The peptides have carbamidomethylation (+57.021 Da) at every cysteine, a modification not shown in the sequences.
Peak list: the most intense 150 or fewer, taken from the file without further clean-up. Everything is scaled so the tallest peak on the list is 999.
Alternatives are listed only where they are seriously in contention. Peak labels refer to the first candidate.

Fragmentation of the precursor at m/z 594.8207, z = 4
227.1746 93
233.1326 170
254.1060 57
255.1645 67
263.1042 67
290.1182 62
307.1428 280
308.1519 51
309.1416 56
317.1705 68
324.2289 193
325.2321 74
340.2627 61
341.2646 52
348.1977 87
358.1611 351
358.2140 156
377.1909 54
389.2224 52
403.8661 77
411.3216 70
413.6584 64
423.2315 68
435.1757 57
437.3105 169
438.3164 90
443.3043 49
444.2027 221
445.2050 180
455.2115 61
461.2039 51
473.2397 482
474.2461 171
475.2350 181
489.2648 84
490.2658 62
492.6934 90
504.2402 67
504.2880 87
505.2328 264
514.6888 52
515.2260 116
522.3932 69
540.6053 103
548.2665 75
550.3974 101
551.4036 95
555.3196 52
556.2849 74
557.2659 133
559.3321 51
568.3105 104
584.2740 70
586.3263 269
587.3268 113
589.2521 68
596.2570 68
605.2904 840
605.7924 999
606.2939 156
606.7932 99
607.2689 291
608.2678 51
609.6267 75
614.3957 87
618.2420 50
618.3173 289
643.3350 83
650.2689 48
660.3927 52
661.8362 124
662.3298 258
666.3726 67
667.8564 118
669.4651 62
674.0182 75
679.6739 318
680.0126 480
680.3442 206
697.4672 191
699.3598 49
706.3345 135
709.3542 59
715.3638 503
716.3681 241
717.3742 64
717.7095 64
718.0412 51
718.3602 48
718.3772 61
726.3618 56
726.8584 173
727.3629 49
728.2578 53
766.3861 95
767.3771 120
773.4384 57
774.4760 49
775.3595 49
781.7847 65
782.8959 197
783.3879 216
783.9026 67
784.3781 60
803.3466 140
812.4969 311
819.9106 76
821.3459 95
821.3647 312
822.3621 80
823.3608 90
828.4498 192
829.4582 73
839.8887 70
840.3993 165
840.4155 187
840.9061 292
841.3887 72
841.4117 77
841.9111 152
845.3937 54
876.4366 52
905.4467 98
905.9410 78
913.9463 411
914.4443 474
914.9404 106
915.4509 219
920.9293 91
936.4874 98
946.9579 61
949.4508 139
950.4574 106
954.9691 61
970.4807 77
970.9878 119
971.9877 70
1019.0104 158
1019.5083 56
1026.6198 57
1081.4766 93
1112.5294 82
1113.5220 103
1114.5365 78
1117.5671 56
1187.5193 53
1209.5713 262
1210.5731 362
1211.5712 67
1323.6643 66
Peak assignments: none made
Putative IDs: unassigned

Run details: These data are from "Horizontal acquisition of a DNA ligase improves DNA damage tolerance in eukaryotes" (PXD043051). The biological material was derived from Adineta vaga. Digested with trypsin. The instrument in this experiment was timsTOF Pro.